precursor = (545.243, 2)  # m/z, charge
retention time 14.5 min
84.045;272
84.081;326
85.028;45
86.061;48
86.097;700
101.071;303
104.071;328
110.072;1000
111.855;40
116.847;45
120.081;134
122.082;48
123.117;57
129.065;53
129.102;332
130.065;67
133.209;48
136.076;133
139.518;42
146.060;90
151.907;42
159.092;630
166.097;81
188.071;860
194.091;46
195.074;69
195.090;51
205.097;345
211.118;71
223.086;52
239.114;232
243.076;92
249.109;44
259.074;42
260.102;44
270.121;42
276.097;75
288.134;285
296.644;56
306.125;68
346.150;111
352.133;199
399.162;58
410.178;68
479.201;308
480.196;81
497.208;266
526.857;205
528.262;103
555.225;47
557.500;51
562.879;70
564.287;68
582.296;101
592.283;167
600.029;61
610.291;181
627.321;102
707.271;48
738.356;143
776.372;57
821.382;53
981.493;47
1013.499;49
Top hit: HTNGSIQM(+15.99)W
Chance of being right: 0.99
Competing matches: none found
PTMs: oxidation on M8 | Monoisotopic mass: 1088.4709 Da | Share of listed intensity explained: 55% | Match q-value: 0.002 | Source protein: BTB/POZ domain-containing protein KCTD3 (KCTD3, Q9Y597) | Organism: Homo sapiens | Order not shown by the fragments: H1-T2, N3-G4
Fragment ions:
84.05: imm Q-NH3
86.10: imm L/I
101.07: imm Q
110.07: imm H
159.09: imm W
205.10: y1
211.12: a2
239.11: b2
249.11: b5++
288.13: y2-CH4SO
296.64: b6-H2O++
352.13: y2
410.18: b4
479.20: b5-H2O
480.20: y3
497.21: b5
582.30: a6
592.28: b6-H2O
610.29: b6
738.36: b7

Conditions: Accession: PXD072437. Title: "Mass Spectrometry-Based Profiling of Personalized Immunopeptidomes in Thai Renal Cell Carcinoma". This sample is of Homo sapiens origin. Enzyme: none (no digestion step). These spectra were measured on Q Exactive HF.